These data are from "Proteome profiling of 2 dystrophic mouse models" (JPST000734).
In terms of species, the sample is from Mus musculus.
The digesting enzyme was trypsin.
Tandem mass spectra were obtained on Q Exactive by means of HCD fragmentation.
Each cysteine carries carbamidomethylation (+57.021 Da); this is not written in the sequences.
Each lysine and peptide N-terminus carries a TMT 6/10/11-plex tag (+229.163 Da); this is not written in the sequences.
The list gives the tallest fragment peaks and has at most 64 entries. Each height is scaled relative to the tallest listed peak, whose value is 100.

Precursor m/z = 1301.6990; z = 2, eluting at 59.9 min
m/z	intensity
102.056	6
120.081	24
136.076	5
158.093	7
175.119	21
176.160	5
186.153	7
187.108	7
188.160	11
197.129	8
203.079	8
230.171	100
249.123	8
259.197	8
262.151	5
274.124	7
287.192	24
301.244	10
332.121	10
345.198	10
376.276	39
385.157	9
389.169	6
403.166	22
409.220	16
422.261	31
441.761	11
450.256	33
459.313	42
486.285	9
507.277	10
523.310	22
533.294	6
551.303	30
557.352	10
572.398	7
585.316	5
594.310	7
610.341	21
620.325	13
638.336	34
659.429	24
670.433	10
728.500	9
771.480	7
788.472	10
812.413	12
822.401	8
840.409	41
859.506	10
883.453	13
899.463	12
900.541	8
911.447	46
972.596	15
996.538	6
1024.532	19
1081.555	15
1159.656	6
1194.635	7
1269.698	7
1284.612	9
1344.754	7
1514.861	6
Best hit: GYTSW[Oxidation]AIGLSVADLAESIM[Oxidation]K, 0.90
PTMs: oxidation on W5 and oxidation on M19 | Calculated monoisotopic mass: 2601.3766 Da | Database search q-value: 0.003 | Organism: Mus musculus | Residues whose order the peaks leave open: S10-I18
Annotation: [(376.276, "y1 +K"), (523.310, "y2 +M[Oxidation]"), (287.192, "b1 +G"), (450.256, "b2 +Y"), (551.303, "b3 +T"), (638.336, "b4 +S"), (840.409, "b5 +W[Oxidation]"), (911.447, "b6 +A"), (1024.532, "b7 +I"), (1081.555, "b8 +G"), (1194.635, "b9 +L"), (459.313, "y2-CH4SO"), (572.398, "y3-CH4SO"), (659.429, "y4-CH4SO"), (788.472, "y5-CH4SO"), (859.506, "y6-CH4SO"), (972.596, "y7-CH4SO"), (1344.754, "y11-CH4SO"), (1514.861, "y13-CH4SO"), (533.294, "b3-H2O"), (620.325, "b4-H2O"), (822.401, "b5-H2O"), (259.197, "a1"), (422.261, "a2"), (610.341, "a4"), (812.413, "a5"), (883.453, "a6"), (996.538, "a7"), (1269.698, "prec-CH4SO 2+"), (102.056, "immonium E"), (136.076, "immonium Y"), (230.171, "tag ion")]